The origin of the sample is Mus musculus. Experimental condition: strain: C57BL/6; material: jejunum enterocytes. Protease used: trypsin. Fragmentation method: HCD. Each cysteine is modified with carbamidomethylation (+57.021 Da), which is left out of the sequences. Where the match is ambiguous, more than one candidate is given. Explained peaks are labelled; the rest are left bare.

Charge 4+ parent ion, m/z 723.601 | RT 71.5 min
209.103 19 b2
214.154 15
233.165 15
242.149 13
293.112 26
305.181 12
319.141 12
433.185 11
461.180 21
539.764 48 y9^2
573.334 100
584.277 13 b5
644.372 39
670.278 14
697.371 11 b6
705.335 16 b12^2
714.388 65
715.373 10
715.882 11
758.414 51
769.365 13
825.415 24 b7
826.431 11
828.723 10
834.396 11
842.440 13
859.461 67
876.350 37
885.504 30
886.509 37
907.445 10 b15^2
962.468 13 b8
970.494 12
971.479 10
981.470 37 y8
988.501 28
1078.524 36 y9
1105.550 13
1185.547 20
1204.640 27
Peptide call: HALDFIQHFNEGKEFPPCSIDVYK
ID confidence: 90%
Elemental formula: C133H191N33O38S; Monoisotopic mass: 2890.3749 Da; Explained intensity: 23%; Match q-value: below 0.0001; Protein: Aspartoacylase (Aspa, Q8R3P0); Position in protein: 200-223; Taxon: Mus musculus; Observed mass: 2890.375 Da; Order taken from the database: H1-A2, L3-F5, F9-G12, K13-F15, P17-K24